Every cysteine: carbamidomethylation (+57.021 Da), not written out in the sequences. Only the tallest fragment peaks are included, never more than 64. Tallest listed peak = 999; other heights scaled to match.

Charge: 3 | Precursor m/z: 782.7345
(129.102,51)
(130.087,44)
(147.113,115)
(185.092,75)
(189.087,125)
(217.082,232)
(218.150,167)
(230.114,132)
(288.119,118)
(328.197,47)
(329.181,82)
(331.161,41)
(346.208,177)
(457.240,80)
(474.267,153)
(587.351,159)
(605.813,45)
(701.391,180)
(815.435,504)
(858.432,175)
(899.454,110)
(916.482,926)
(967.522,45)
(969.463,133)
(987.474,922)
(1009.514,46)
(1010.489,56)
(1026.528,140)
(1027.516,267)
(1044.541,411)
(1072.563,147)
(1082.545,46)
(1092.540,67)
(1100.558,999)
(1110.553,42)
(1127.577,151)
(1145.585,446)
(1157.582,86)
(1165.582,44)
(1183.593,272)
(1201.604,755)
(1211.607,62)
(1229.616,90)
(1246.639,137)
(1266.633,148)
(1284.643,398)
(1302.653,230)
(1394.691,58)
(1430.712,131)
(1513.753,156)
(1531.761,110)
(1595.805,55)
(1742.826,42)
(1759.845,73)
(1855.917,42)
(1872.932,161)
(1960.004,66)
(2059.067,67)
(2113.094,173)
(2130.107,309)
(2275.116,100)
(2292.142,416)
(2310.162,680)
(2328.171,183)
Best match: SEAVDRVTELTTQTNNLQQAK
Posterior probability: 99%
PTMs: none
Chemical formula: C96H164N30O38
Mass error: -0.3 ppm
Explained intensity: 83%
Bond coverage: 16 of 20
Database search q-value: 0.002
Ions assigned: 1100.56 -> b10, 916.48 -> y8, 987.47 -> b9, 1201.60 -> b11, 815.44 -> y7, 1145.59 -> y10, 1044.54 -> y9, 1284.64 -> b12-H2O, 2130.11 -> y19, 1183.59 -> b11-H2O, 1027.52 -> y9-NH3, 217.08 -> b2, 1302.65 -> b12, 701.39 -> y6, 346.21 -> y3, 858.43 -> b8, 2113.09 -> y19-NH3, 218.15 -> y2, 1872.93 -> b17, 587.35 -> y5, 1513.75 -> b14-H2O, 474.27 -> y4, 1127.58 -> y10-H2O, 1072.56 -> a10, 1026.53 -> y9-H2O, 1246.64 -> y11, 969.46 -> b9-H2O, 230.11 -> int(TQ), 1430.71 -> b13, 189.09 -> a2, 288.12 -> b3, 147.11 -> y1, 899.45 -> y8-NH3, 1531.76 -> b14, 1229.62 -> y11-NH3, 329.18 -> y3-NH3, 457.24 -> y4-NH3, 1759.85 -> b16, 2059.07 -> y18, 1960.00 -> y17, 129.10 -> y1-H2O, 328.20 -> y3-H2O, 1082.55 -> b10-H2O, 130.09 -> y1-NH3, 1742.83 -> b16-NH3, 1855.92 -> b17-NH3, 331.16 -> int(TTQ)

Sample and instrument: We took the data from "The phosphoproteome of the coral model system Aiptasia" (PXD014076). Sample from Exaiptasia diaphana. Sample conditions: material: whole anemones; extract: TiO2 phosphopeptide enrichment after high pH fractionation. The peptides come from proteins digested with trypsin. Fragment peaks have been charge-reduced to 1+ wherever their charge could be determined.